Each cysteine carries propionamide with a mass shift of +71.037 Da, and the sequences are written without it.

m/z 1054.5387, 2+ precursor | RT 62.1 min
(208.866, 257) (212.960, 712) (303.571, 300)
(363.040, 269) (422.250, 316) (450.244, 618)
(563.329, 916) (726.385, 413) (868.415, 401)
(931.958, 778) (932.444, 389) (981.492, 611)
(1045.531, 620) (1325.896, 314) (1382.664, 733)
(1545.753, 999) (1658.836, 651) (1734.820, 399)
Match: AGIAHLYGIAGTTNVTGDQVK plus a sodium ion in place of a proton (+21.982 Da), site not determined (40%)
Precursor neutral mass: 2107.063 Da
Matched peaks:
422.250	a5
450.244	b5
563.329	b6
726.385	b7
931.958	b19++
981.492	b20++
1045.531	parent-H2O++
1382.664	y14
1545.753	y15
1658.836	y16
1734.820	b18

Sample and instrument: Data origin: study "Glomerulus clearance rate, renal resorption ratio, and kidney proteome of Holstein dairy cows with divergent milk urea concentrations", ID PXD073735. This sample is of Bos taurus origin. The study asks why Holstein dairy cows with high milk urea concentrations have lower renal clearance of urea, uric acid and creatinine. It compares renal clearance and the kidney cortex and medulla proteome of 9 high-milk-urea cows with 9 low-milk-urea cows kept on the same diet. Experimental condition: strain: German Holstein; material: kidney cortex and medulla; medium: total mixed ration, 15% crude protein. The proteins underwent trypsin digestion. Spectra were acquired on Q Exactive HF.